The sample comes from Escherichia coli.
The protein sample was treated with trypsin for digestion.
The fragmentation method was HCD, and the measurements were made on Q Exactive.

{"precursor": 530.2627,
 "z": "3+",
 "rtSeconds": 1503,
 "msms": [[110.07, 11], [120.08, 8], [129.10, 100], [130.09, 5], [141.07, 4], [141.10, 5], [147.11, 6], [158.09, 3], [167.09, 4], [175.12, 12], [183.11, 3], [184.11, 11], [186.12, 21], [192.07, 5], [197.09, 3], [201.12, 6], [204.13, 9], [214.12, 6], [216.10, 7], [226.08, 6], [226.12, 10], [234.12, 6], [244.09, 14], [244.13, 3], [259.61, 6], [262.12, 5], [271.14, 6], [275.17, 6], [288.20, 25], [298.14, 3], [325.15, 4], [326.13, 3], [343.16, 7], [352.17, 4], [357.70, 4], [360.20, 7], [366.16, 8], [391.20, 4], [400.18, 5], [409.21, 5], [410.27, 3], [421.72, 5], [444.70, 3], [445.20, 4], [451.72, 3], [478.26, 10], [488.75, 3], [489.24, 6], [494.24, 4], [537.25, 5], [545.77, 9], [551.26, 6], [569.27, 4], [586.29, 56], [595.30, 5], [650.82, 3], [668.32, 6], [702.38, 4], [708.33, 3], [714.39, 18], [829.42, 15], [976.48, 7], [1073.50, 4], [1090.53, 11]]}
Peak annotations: 175.12 = y1, 360.20 = y3, 489.24 = y4, 586.29 = y5, 714.39 = y6, 357.70 = y6(2+), 829.42 = y7, 976.48 = y8, 488.75 = y8(2+), 1090.53 = y9, 545.77 = y9(2+), 595.30 = y10(2+), 271.14 = b2, 400.18 = b3, 158.09 = y1-NH3, 569.27 = y5-NH3, 1073.50 = y9-NH3, 537.25 = y9-NH3(2+), 650.82 = y11-H2O(2+), 708.33 = y12-NH3(2+), 129.10 = a1, 186.12 = int. VN-CO, 214.12 = int. VN, 216.10 = int. NE-CO, 226.08 = int. NE-H2O, 234.12 = int. NF-CO, 244.09 = int. NE, 244.13 = int. DK, 262.12 = int. NF, 325.15 = int. NEV-H2O, 343.16 = int. NEV, 391.20 = int. FDK, 120.08 = imm F
Likeliest peptide: [+57.0215]-VNEVNFDKPENAR [toss-up] or VNE[+57.0215]VNFDKPENAR [long shot]
Same sequence; the site is what is uncertain.
Measured neutral mass: 1587.766 Da